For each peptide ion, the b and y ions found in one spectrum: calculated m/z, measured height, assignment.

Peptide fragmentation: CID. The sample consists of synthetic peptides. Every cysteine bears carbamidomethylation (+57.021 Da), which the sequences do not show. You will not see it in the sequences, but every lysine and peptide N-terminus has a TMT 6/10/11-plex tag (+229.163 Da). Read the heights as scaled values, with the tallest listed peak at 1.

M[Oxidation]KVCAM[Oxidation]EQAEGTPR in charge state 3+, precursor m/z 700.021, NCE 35
913.946/0.333 = b12++
887.422/0.111 = y8
834.912/1.000 = b10++
770.390/0.222 = b9++
758.379/0.222 = y7
682.800/0.111 = y12++
670.842/0.444 = b7++
630.321/0.111 = y6
430.241/0.556 = y4

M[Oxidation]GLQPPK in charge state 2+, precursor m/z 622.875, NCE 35
869.475/0.060 = b6
868.545/0.160 = y6
811.524/0.040 = y5
772.422/0.020 = b5
698.440/0.110 = y4
675.370/0.690 = b4
570.381/1.000 = y3
547.311/0.150 = b3
473.328/0.110 = y2
434.227/0.030 = b2
377.206/0.150 = b1
376.276/0.340 = y1

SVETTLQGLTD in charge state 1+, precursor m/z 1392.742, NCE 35
1259.704/0.520 = b10
1158.657/1.000 = b9
1045.573/0.810 = b8
988.551/0.960 = b7
860.493/0.500 = b6
747.409/0.430 = b5
646.361/0.200 = b4
545.313/0.240 = b3
416.271/0.040 = b2

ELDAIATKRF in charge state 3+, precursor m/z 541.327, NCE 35
851.530/0.020 = y5
842.482/0.020 = b6
780.493/0.010 = y4
771.445/0.070 = b5
658.361/0.180 = b4
650.897/0.100 = b8++
632.385/0.120 = y9++
587.324/0.690 = b3
575.843/0.020 = y8++
518.329/1.000 = y7++
482.811/0.020 = y6++
472.297/0.040 = b2
426.269/0.020 = y5++
390.750/0.010 = y4++
359.213/0.050 = b1
322.187/0.020 = y2

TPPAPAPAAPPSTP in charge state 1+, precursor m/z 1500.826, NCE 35
1385.763/0.250 = b13
1284.715/0.030 = b12
1170.615/1.000 = y13
1100.630/0.030 = b10
1073.563/0.030 = y12
1003.577/0.640 = b9
976.510/0.030 = y11
932.540/0.180 = b8
905.473/0.070 = y10
764.450/0.130 = b6
737.383/0.060 = y8
596.361/0.060 = b4
498.256/0.090 = y5